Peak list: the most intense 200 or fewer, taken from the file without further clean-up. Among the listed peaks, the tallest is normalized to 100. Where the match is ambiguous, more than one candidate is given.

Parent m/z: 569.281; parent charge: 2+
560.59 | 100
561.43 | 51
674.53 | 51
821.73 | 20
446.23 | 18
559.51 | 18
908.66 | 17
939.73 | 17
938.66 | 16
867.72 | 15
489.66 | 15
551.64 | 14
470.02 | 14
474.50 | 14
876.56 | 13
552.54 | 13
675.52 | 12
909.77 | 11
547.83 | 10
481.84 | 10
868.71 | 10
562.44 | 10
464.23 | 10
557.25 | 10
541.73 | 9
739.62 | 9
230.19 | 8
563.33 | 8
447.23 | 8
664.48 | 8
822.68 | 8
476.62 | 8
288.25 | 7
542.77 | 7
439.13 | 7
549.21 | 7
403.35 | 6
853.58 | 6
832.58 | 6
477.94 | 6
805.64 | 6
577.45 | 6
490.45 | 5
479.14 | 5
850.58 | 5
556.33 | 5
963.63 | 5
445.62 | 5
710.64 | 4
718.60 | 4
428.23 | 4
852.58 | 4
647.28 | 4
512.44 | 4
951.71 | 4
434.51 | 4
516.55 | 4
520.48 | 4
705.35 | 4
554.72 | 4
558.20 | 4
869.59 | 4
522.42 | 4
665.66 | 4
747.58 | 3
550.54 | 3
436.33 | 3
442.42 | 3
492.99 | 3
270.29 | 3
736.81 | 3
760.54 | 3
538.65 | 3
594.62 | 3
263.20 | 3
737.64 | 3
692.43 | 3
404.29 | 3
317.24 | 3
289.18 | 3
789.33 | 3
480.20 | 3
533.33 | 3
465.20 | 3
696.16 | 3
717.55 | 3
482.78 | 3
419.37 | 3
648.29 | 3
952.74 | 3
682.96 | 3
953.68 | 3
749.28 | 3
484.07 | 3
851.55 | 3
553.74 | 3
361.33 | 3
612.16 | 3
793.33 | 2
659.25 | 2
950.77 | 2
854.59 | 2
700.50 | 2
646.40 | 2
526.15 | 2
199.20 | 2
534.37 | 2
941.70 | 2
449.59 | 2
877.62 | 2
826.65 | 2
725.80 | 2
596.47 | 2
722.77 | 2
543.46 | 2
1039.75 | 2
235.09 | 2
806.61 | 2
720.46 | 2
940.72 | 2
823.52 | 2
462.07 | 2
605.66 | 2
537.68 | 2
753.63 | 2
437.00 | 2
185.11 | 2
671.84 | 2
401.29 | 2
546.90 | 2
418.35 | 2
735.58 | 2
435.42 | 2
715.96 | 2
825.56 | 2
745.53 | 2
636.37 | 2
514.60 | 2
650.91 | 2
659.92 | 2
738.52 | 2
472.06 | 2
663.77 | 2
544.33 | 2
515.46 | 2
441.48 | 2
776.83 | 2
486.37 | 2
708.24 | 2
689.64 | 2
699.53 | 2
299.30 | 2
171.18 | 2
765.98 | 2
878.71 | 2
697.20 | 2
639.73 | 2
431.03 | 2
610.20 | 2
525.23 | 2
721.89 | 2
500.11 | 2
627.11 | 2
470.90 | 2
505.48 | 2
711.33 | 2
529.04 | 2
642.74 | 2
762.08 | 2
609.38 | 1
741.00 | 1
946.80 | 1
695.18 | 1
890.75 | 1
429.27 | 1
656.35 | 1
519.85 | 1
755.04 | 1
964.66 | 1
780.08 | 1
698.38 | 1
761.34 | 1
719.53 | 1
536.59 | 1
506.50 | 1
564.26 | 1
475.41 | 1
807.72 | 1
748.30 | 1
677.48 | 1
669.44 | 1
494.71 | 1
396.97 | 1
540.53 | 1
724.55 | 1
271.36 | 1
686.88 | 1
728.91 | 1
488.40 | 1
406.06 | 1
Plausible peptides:
1. DNSFLSADIR [99%]
Modified residues: none
Calculated monoisotopic mass: 1136.5462 Da
Intensity explained: 36%
Cleavages seen: 8 of 9
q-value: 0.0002
Identified fragments: 230.19 is b2, 288.25 is y2, 317.24 is b3, 403.35 is y3, 436.33 is a4, 446.23 is b4-H2O, 464.23 is b4, 465.20 is b4 isotope, 474.50 is y4, 475.41 is y4 isotope, 543.46 is y5-H2O, 559.51 is b5-H2O, 560.59 is precursor-H2O 2+, 577.45 is b5, 646.40 is b6-H2O, 664.48 is b6, 665.66 is b6 isotope, 674.53 is y6, 675.52 is y6 isotope, 717.55 is b7-H2O, 821.73 is y7, 822.68 is y7 isotope, 832.58 is b8-H2O, 850.58 is b8, 851.55 is b8 isotope, 908.66 is y8, 909.77 is y8 isotope, 963.63 is b9, 964.66 is b9 isotope

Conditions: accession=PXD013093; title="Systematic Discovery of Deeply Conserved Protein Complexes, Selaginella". The sample analysed here came from Selaginella moellendorffii. Sample details: run type: fraction series; material: green tissue; extract: native protein extract, size exclusion chromatography; fraction: SEC fraction 12. The peptides come from proteins digested with trypsin. MS instrument: Orbitrap Fusion Lumos. MS2 resolution: low (0.5 m/z tolerance).